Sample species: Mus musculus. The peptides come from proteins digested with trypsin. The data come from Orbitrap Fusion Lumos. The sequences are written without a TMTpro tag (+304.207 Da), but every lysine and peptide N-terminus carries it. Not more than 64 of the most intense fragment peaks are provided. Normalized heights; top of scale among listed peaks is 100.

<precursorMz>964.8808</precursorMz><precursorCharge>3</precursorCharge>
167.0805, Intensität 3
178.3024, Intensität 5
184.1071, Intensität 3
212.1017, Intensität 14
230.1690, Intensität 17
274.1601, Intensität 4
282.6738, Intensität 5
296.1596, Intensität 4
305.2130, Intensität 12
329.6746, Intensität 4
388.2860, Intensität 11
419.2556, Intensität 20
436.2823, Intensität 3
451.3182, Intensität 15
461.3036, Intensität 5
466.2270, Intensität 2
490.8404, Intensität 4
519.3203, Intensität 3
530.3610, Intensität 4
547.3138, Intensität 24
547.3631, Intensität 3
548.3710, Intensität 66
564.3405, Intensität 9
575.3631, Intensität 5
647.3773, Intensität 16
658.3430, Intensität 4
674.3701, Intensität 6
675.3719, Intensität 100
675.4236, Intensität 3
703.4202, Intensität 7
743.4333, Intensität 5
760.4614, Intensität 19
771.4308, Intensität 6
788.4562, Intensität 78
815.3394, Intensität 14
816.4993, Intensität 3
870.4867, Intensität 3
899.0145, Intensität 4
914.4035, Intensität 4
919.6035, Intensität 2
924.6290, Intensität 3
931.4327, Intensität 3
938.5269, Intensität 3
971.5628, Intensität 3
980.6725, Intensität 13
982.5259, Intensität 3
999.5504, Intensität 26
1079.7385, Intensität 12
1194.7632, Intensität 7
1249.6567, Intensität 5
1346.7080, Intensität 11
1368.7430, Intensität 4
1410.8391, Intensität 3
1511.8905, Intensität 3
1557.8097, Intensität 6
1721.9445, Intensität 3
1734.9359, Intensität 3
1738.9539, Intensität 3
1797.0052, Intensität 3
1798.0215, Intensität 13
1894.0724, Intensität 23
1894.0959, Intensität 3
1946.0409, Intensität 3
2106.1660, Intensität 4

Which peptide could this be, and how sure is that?
NQQIPNPPTSTSEDVKPK
Confidence: 0.99

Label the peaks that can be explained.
[(184.11, "int. PN-CO"), (212.10, "int. PN"), (296.16, "int. PPT"), (305.21, "cleaved tag"), (419.26, "b1"), (451.32, "y1"), (490.84, "y3++"), (519.32, "a2"), (530.36, "y2-H2O"), (547.31, "b2"), (548.37, "y2"), (647.38, "a3"), (658.34, "b3-NH3"), (675.37, "b3"), (760.46, "a4"), (771.43, "b4-NH3"), (788.46, "b4"), (899.01, "y11++"), (938.53, "y12-H2O++"), (980.67, "y3"), (982.53, "b6-NH3"), (999.55, "b6"), (1079.74, "y4"), (1194.76, "y5"), (1410.84, "y7"), (1511.89, "y8"), (1797.01, "y11"), (1894.07, "y12")]